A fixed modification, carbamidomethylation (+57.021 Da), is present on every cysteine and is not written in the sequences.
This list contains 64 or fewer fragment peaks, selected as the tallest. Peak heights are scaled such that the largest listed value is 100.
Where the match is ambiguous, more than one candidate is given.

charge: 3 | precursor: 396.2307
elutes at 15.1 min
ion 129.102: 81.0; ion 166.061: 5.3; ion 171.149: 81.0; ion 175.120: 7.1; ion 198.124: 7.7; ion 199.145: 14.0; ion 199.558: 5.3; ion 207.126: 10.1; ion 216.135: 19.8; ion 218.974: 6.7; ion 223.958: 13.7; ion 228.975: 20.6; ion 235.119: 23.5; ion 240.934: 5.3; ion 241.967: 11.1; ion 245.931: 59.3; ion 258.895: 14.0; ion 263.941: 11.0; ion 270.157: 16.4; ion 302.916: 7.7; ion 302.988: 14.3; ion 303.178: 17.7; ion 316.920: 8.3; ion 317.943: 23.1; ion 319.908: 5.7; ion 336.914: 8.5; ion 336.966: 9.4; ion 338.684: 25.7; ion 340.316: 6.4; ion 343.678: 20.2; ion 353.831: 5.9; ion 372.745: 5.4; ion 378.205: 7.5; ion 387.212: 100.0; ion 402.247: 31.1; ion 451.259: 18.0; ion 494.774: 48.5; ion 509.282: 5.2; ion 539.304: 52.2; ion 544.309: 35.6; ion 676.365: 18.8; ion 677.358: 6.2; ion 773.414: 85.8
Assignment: VVSKPHHVGAR (99%)
Modified residues: none | Monoisotopic mass: 1185.6731 Da | Error: -2.4 ppm | Share of listed intensity explained: 63% | Cleavages seen: 9 of 10 | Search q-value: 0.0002 | Residues whose order the peaks leave open: G9-A10
Fragment matches: 171.149 = a2 | 175.120 = y1 | 198.124 = int(SK-H2O) | 199.145 = b2 | 207.126 = int(PH-CO) | 216.135 = int(SK) | 235.119 = int(PH) | 270.157 = y5^2 | 303.178 = y3 | 338.684 = y6^2 | 387.212 = y7^2 | 402.247 = y4 | 451.259 = y8^2 | 494.774 = y9^2 | 539.304 = y5 | 544.309 = y10^2 | 676.365 = y6 | 773.414 = y7

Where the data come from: Recorded for this sample: organism: Metallosphaera javensis; material: whole cells; treatment: none (host monoculture). Digestion: trypsin. Measured on Orbitrap Exploris 480 (HCD).